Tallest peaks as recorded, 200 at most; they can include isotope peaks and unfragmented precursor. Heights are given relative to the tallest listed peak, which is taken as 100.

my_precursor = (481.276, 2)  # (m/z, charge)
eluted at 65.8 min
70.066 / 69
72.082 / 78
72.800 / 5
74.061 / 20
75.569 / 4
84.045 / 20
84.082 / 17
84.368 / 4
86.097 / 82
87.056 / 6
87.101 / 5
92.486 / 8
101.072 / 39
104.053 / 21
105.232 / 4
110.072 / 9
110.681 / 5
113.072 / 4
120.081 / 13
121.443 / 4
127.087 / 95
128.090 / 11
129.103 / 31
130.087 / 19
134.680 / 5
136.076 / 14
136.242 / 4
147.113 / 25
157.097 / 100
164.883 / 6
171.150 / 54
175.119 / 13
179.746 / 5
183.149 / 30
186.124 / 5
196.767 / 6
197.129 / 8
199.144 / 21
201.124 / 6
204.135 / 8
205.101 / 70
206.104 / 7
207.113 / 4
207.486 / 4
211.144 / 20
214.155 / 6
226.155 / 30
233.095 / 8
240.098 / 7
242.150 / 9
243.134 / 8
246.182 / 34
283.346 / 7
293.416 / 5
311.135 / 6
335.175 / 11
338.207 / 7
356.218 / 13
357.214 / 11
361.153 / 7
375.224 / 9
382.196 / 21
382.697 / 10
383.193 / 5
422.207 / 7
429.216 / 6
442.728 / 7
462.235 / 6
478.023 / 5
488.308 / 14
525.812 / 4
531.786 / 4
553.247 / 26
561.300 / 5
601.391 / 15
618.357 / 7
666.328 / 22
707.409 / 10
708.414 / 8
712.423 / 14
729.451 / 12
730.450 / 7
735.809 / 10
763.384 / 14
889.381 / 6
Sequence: TMQLLEVK
Chance of being right: 90%
Theoretical neutral mass: 960.5314 Da
Backbone bonds with an ion: 6 of 7
Species: Dicentrarchus labrax
Residues the ladder does not order: T1-M2
Peak labels:
72.08: Imm-V
74.06: a_1
84.05: Imm-E-18
84.08: Imm-K-17
86.10: Imm-L/I
87.10: Imm-L/I M+1
101.07: Imm-Q
104.05: Imm-M
129.10: y_1-18
130.09: y_1-17
147.11: y_1
205.10: a_2
206.10: a_2 M+1
233.10: b_2
246.18: y_2
338.21: LLE-18 internal
356.22: LLE internal
357.21: y_3-18
361.15: b_3
375.22: y_3
488.31: y_4
601.39: y_5
712.42: y_6-17
729.45: y_6
730.45: y_6 M+1
Probably co-isolated: VVPLMSMGK, charge 2, m/z 481.26; its peaks: b_2 199.14, y_2 204.14, y_3 335.18, y_4 422.21, y_5 553.25, y_6 666.33, y_7 763.38

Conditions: Sample species: Dicentrarchus labrax. Proteolysis was carried out with trypsin. Instrument used: Q Exactive.